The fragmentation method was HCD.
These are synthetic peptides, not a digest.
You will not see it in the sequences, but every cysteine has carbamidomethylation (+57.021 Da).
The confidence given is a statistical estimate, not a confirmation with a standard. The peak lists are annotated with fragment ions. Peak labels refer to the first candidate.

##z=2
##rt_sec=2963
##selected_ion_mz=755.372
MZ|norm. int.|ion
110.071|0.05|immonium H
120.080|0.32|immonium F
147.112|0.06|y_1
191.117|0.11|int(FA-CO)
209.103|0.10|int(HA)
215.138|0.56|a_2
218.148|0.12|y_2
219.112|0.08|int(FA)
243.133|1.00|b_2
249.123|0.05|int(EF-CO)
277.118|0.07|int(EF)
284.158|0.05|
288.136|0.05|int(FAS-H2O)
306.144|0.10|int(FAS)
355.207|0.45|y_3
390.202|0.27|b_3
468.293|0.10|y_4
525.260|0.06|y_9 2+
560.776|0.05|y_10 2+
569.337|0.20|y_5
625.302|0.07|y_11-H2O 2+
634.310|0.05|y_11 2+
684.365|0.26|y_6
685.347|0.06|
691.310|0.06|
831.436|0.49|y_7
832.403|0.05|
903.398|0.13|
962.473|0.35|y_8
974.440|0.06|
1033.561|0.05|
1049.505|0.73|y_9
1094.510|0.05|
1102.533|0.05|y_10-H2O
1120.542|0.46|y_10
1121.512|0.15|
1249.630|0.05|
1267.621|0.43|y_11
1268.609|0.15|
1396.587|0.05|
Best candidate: LEFASMFDTIHAK
Probability correct: 0.99
Modifications: none
Calculated mass: 1508.7334 Da
Cleavages seen: 11 of 12
Measured neutral mass: 1508.729 Da
Stretches of unproven order: L1-E2